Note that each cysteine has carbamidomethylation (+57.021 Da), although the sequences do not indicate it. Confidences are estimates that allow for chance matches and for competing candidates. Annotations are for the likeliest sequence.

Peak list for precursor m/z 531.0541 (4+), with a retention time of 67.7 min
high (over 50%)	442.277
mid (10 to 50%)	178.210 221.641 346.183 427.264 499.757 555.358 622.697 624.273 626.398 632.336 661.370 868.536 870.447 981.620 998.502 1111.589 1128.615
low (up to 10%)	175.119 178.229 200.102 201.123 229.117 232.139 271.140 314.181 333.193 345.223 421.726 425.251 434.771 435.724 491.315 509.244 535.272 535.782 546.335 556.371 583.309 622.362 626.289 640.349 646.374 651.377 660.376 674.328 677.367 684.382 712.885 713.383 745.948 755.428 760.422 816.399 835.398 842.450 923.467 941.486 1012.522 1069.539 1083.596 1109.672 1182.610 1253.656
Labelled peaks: 442.277 is y4, 626.398 is y6, 555.358 is y5, 868.536 is y7, 221.641 is y4++, 981.620 is y8, 427.264 is int. LK[+114.0429]A, 660.376 is y17+++, 434.771 is y7++, 314.181 is int. K[+114.0429]A, 491.315 is y8++, 1012.522 is b10, 1109.672 is y9, 816.399 is b8, 345.223 is y3, 200.102 is b3, 1253.656 is b12, 175.119 is y1, 232.139 is y2, 425.251 is y4-NH3
First choice: AAGFERPSPVQLK[+114.0429]AIPLGR
Estimated probability: 99%
Calculated mass: 2120.1855 Da; Intensity explained: 48%; Bonds covered: 12 of 18; Protein: Probable ATP-dependent RNA helicase DDX20 (DDX20, Q9UHI6); Protein positions: 79-97; Organism: Homo sapiens; Residues whose order the peaks leave open: F4-S8, P9-V10

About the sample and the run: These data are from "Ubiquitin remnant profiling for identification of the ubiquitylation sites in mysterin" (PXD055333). Organism: Homo sapiens. Sample details: strain: HEK293T; material: cells; genotype: mysterin wild type overexpression; extract: K-ε-GG ubiquitin remnant peptide enrichment. Protein digestion was performed with trypsin. The measurements used Orbitrap Fusion Lumos as the mass spectrometer and HCD for fragmentation.